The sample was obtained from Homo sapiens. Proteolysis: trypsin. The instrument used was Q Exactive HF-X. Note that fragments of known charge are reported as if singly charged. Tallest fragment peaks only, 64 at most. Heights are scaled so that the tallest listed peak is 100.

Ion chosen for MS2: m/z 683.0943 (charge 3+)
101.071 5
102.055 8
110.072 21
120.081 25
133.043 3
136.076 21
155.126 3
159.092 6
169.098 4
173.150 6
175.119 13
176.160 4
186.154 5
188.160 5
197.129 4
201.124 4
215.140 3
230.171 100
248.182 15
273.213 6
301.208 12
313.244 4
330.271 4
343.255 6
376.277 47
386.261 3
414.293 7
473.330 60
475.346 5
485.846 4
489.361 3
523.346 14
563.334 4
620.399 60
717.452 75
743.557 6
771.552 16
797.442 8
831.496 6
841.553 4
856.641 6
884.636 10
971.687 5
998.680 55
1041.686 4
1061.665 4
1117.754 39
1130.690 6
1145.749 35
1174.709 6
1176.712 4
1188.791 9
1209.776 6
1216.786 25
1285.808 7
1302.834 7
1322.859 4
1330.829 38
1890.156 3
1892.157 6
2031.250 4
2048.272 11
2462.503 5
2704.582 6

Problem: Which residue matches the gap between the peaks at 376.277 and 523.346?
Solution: The difference is 147.069, which corresponds to phenylalanine (F), residue mass 147.068.

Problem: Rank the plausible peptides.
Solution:
1) [TMT6plex]-ALK[TMT6plex]LNFANPPFK[TMT6plex]: 0.99

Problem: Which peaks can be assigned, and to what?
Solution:
376.28	y1
523.35	y2
620.40	y3
717.45	y4
831.50	y5
301.21	b1
414.29	b2
771.55	b3
884.64	b4
998.68	b5
1145.75	b6
1216.79	b7
1330.83	b8
273.21	a1
743.56	a3
856.64	a4
1117.75	a6
1188.79	a7
1302.83	a8
120.08	immonium F
230.17	cleaved tag

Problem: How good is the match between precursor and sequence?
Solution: Calculated m/z 683.0939 implies an error of +0.6 ppm.

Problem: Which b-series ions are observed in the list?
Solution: b1, b2, b3, b4, b5, b6, b7 and b8.

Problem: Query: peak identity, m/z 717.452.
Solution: The signal at m/z 717.452 is annotated y4: the last 4 residues (PPFK), charge 1+.

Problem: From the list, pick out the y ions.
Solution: y1, y2, y3, y4 and y5.